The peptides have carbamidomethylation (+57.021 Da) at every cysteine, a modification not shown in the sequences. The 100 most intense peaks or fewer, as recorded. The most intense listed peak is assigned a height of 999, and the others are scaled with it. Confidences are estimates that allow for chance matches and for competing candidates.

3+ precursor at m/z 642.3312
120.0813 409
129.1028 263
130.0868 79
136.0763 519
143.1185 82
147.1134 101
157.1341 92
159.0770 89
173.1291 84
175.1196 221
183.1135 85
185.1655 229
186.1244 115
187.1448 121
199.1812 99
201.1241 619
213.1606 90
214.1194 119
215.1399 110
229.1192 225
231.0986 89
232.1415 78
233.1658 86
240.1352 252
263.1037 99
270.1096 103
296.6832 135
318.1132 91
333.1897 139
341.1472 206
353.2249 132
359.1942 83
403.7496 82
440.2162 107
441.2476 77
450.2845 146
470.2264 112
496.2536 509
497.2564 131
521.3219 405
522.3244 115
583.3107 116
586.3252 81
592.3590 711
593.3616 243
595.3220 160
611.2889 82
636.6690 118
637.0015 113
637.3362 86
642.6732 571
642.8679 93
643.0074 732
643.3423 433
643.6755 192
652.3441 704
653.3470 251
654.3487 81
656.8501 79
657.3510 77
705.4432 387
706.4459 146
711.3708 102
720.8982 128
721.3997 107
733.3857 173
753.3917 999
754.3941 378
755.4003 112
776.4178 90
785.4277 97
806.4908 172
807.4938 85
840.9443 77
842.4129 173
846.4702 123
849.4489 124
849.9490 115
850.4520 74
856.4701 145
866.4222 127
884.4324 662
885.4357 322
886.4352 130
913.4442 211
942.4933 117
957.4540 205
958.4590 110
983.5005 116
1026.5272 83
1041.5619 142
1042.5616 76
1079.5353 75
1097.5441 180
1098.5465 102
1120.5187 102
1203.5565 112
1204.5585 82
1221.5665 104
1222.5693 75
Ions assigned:
- Imm-Y, 136.0763
- b2, 159.0770
- y1, 175.1196
- y2, 232.1415
- b3-H2O, 240.1352
- y3, 333.1897
- b4, 359.1942
- b5-H2O, 470.2264
- y4, 496.2536
- y4 13C, 497.2564
- b6-H2O, 583.3107
- y5, 595.3220
- y6, 652.3441
- y6 13C, 653.3470
- y6 13C2, 654.3487
- b8-H2O, 711.3708
- y7, 753.3917
- y7 13C, 754.3941
- y7 13C2, 755.4003
- y8-H2O, 866.4222
- y8, 884.4324
- y8 13C, 885.4357
- y8 13C2, 886.4352
- b10, 942.4933
- y9, 983.5005
- b11, 1041.5619
- b11 13C, 1042.5616
- y10-H2O, 1079.5353
- y10, 1097.5441
- y10 13C, 1098.5465
Proposed sequence: GTVTELGAVNVMTGVYTGR
Chance of being right: 0.99
Mods: none
Chemical formula: C82H137N23O28S
Calculated mass: 1923.9724 Da
Mass error: -0.3 ppm
Bond coverage: 12 of 18
Observed mass: 1923.972 Da
Residues whose order the peaks leave open: G1-T2, V3-T4, E5-V9
Likely interfering peptide: DLEQKIDDYTLAAFKR, charge 3, m/z 642.67; its peaks: b2 229.1192, y3 450.2845, y4 521.3219, y5 592.3590, y6 705.4432, y7 806.4908, b8 957.4540, b9 1120.5187, b10 1221.5665

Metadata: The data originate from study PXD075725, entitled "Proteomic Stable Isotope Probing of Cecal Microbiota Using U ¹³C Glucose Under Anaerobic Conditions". Sample conditions: organism: mouse cecal microbiota; treatment: 100% U-13C glucose labelling; medium: deoxygenated M9 medium with 0.3 g/L sodium thioglycolate; setting: anaerobic incubation. The digesting enzyme was trypsin. Mass spectrometer: Orbitrap Fusion Lumos. Fragmentation method: HCD.